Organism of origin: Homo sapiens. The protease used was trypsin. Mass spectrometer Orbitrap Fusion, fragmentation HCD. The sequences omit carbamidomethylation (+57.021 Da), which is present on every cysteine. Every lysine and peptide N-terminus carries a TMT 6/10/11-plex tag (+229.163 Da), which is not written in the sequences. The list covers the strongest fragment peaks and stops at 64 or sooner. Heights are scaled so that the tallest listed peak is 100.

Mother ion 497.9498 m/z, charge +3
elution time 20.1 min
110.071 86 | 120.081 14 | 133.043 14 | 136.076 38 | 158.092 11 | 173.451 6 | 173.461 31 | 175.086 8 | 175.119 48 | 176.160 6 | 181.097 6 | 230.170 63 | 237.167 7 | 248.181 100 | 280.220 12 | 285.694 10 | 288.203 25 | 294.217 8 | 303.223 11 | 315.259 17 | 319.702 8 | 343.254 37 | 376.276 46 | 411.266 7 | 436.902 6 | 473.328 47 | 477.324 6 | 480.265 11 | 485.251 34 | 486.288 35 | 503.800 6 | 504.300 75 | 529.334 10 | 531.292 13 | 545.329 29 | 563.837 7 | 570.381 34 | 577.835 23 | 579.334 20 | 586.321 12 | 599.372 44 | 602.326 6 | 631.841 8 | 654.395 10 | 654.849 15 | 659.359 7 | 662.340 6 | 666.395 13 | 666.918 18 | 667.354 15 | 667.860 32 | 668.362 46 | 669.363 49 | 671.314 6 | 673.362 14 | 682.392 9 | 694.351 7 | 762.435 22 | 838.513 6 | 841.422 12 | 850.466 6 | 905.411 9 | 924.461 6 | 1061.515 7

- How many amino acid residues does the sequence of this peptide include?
  Residue count: 8.

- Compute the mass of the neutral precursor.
  1490.828 Da, found by subtracting 1.00728 from the m/z and multiplying the difference by 3.

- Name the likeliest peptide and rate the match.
  KAYADFYR
ID confidence: 95%

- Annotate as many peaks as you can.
  - 120.081: imm(F)
- 136.076: imm(Y)
- 158.092: y1-NH3
- 175.119: y1
- 230.170: cleaved tag
- 294.217: b1^2
- 411.266: b3^2
- 485.251: y3
- 504.300: b5^2
- 577.835: b6^2
- 659.359: b7^2
- 671.314: y5
- 905.411: y7